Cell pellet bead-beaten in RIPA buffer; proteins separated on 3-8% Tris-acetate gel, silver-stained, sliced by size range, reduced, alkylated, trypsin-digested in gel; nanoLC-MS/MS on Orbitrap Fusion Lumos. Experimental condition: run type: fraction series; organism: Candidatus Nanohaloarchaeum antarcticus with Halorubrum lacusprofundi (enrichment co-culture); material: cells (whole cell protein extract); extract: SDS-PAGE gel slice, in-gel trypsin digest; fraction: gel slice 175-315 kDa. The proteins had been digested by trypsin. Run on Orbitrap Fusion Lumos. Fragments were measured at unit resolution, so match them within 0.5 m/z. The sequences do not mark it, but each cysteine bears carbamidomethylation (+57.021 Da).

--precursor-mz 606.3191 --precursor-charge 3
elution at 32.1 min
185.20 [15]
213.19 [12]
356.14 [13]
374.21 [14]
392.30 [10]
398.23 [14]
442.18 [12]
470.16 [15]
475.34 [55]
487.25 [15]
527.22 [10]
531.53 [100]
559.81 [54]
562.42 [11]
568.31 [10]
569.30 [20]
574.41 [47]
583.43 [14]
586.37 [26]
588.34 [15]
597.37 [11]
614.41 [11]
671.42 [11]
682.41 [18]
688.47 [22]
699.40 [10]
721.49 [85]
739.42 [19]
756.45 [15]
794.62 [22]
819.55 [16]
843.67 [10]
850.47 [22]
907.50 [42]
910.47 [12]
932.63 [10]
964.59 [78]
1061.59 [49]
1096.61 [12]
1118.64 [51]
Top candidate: IVDNSGIGPGGEFVTQVK 99%
Modified residues: none; Elemental formula: C80H129N21O27; Monoisotopic mass: 1815.9367 Da; Backbone bonds with an ion: 12 of 17; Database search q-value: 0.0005; Observed mass: 1815.935 Da; Residues the ladder does not order: I1-V2, D3-N4, S5-G6, Q16-K18
Annotated peaks: a2+ = 185.20; b2+ = 213.19; y3+ = 374.21; b4+ = 442.18; y4+ = 475.34; y10++ = 531.53; y11++ = 559.81; b6-H2O+ = 568.31; b6-NH3+ = 569.30; y5+ = 574.41; b6+ = 586.37; a7+ = 671.42; b7-NH3+ = 682.41; y14++ = 688.47; b7+ = 699.40; y6+ = 721.49; b8-NH3+ = 739.42; b8+ = 756.45; y17-H2O++ = 843.67; y7+ = 850.47; y8+ = 907.50; b10+ = 910.47; y9+ = 964.59; y10+ = 1061.59; b12+ = 1096.61; y11+ = 1118.64